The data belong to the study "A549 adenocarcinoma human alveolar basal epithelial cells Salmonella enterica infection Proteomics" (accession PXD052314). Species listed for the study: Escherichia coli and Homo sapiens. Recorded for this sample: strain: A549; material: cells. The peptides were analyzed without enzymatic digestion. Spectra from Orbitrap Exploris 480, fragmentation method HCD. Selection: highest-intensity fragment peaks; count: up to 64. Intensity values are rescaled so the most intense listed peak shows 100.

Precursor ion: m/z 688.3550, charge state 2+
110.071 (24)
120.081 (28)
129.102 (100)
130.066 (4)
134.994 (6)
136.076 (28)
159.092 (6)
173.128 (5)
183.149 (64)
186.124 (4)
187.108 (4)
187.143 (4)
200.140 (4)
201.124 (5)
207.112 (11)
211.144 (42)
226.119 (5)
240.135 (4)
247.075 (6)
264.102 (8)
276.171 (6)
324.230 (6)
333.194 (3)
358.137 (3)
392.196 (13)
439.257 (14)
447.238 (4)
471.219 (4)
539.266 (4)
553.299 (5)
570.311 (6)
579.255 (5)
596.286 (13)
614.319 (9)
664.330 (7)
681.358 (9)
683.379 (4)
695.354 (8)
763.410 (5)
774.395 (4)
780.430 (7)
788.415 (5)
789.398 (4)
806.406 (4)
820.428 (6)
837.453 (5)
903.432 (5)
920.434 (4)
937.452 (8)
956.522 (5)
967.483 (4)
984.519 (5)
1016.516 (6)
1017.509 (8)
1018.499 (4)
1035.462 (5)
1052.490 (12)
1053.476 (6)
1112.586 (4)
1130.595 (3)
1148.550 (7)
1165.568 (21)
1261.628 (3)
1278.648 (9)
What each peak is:
264.102: y2 +NM
392.196: y3 +K
539.266: y4 +F
596.286: y5 +G
695.354: y6 +V
937.452: y8 +NQ
1052.490: y9 +D
1165.568: y10 +L
1278.648: y11 +L
211.144: b2 +PL
324.230: b3 +L
439.257: b4 +D
553.299: b5 +N
681.358: b6 +Q
780.430: b7 +V
837.453: b8 +G
984.519: b9 +F
247.075: y2-NH3
579.255: y5-NH3
920.434: y8-NH3
1035.462: y9-NH3
1148.550: y10-NH3
1261.628: y11-NH3
664.330: b6-NH3
763.410: b7-NH3
820.428: b8-NH3
967.483: b9-NH3
183.149: a2
956.522: a9
276.171: internal-FK
333.194: internal-GFK
358.137: internal-DNQ
447.238: internal-GFKN
471.219: internal-LDNQ
120.081: imm. F
Best candidate: PLLDNQVGFKNM
How sure: 0.99
PTMs: none | Chemical formula: C61H98N16O18S | Theoretical neutral mass: 1374.6966 Da | Precursor mass error: -0.8 ppm | Explained intensity: 56% | Bonds covered: 10 of 11 | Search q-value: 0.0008 | Protein's organism: Homo sapiens | Residues whose order the peaks leave open: N11-M12